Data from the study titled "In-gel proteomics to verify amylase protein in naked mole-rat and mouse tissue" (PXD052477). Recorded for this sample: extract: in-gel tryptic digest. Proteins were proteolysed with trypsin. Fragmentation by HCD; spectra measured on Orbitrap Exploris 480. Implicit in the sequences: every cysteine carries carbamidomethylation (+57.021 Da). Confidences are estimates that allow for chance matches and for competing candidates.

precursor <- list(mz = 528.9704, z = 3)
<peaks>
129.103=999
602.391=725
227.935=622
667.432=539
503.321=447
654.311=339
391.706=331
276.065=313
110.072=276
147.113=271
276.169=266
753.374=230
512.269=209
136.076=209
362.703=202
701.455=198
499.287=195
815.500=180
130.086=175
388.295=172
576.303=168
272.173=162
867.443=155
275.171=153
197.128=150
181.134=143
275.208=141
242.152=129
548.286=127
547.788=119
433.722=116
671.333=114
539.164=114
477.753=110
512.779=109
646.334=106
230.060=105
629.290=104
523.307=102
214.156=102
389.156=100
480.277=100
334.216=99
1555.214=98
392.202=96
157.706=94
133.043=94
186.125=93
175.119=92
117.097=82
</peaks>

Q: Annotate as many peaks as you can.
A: y1-H2O = 129.103; y5 = 602.391; y4 = 503.321; b6-NH3 = 654.311; y1 = 147.113; b7-NH3 = 753.374; y6 = 701.455; b4 = 499.287; y7 = 815.500; y1-NH3 = 130.086; y3 = 388.295; y2 = 275.208; b2 = 242.152; b8-H2O²⁺ = 433.722; b6 = 671.333; a2 = 214.156

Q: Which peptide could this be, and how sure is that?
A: QLEKGDVNVVDLKK - 99%

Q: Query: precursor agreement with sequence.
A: The deviation from the calculated m/z of 528.9700 is +0.7 ppm.

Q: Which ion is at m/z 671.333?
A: m/z 671.333 is assigned as b6, that is, the first 6 residues (QLEKGD), charge 1+.